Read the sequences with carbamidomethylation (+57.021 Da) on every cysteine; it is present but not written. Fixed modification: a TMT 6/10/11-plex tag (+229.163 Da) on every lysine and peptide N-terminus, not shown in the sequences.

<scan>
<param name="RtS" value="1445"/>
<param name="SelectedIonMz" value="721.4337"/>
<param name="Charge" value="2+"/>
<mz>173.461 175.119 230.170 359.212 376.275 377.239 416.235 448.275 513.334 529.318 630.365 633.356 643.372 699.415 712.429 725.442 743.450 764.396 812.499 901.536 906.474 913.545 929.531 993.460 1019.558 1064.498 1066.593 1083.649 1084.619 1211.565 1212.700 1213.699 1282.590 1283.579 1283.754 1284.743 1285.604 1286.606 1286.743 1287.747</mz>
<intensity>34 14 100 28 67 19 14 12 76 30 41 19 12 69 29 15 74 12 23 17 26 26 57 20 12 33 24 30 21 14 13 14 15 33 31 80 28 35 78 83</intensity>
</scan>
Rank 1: EGLTLWHK (0.99)
Modifications: only the fixed ones | Chemical formula: C62[13C]8H110N14[15N]2O16 | Calculated monoisotopic mass: 1440.8495 Da | Error: +2.3 ppm | Matched intensity: 53% | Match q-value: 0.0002 | Protein's organism: Homo sapiens | Precursor neutral mass: 1440.853 Da | Residues the ladder does not order: none
Ions assigned:
376.275 y1
513.334 y2
699.415 y3
812.499 y4
913.545 y5
1083.649 y7
359.212 b1
416.235 b2
529.318 b3
630.365 b4
743.450 b5
929.531 b6
1066.593 b7
448.275 y5-H2O++
725.442 b5-H2O
901.536 a6
712.429 precursor-H2O++
230.170 whole tag
Likely also present: FAGQMAALCSR/2 at m/z 720.87, with y1 175.119, b4 633.356, b5 764.396, b7 906.474, y9 993.460, b8 1019.558, y10 1064.498

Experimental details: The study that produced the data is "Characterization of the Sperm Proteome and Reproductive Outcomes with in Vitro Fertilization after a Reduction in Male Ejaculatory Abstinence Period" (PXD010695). The sample was obtained from Homo sapiens. Sample details: material: sperm from semen; clinical group: normal. The digest was prepared with trypsin. Which instrument and fragmentation? Orbitrap Fusion and HCD.